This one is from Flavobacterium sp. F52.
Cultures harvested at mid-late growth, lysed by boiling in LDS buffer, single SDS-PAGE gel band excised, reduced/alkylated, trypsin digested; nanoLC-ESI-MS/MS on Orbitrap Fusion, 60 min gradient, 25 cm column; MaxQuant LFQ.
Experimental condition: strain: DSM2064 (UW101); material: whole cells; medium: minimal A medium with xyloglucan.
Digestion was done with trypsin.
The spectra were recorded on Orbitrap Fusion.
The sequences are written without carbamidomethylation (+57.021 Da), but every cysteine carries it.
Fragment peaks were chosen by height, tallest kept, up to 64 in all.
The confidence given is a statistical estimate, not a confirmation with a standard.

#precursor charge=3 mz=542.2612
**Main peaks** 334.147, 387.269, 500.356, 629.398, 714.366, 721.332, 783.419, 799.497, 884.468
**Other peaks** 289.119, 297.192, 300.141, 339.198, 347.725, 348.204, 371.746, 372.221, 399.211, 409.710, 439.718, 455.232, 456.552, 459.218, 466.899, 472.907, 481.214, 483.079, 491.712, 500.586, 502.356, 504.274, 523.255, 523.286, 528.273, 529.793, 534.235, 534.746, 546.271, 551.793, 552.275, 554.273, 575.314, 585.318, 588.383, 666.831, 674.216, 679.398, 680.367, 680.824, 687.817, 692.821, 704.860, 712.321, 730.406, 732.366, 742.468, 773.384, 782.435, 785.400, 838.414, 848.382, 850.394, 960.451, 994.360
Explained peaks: 546.271 y4 | 960.451 y7 | 554.273 y8 2+ | 712.321 y11-NH3 2+
What it could be:
1. AIGEFFLDWFDHK	90%
PTMs: none; Monoisotopic mass: 1623.7722 Da; Cleavages seen: 3 of 12; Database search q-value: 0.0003